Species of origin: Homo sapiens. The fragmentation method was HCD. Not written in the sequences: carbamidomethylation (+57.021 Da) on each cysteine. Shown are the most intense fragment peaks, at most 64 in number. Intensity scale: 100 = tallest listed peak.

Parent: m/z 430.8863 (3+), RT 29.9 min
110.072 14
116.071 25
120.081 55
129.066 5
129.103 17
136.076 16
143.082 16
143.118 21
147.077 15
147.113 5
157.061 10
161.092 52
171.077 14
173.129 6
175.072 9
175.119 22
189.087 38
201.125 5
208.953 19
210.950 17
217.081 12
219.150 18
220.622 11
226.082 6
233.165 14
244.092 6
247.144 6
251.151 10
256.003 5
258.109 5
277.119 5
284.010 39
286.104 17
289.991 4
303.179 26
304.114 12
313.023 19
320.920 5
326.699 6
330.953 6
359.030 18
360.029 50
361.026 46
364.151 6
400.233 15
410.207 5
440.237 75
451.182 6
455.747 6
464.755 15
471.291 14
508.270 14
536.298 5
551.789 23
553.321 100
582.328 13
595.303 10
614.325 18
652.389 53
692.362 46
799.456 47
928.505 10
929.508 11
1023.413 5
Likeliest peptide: TSSSEFVIHQR
Certainty: very high
Competing matches: -
PTMs: none
Formula: C55H87N17O19
Calculated monoisotopic mass: 1289.6364 Da
Precursor mass error: +0.5 ppm
Matched intensity: 62%
Bond coverage: 10 of 10
Taxon: Homo sapiens
Neutral mass: 1289.637 Da
Ions assigned: 110.072 is imm H, 120.081 is imm F, 147.077 is int. SS-CO, 157.061 is int. SS-H2O, 161.092 is a_2, 171.077 is b_2-H2O, 175.072 is int. SS, 175.119 is y_1, 189.087 is b_2, 217.081 is int. SE, 219.150 is int. FV-CO, 220.622 is y_3 2+, 247.144 is int. FV, 251.151 is int. IH, 258.109 is b_3-H2O, 277.119 is int. EF, 286.104 is int. SSE-H2O, 303.179 is y_2, 304.114 is int. SSE, 326.699 is y_5 2+, 364.151 is int. SEF, 400.233 is y_6 2+, 440.237 is y_3, 451.182 is int. SSEF, 455.747 is y_7-H2O 2+, 464.755 is y_7 2+, 508.270 is y_8 2+, 536.298 is y_4-NH3, 551.789 is y_9 2+, 553.321 is y_4, 595.303 is y_10 2+, 652.389 is y_5, 799.456 is y_6, 928.505 is y_7, 929.508 is y_7 isotope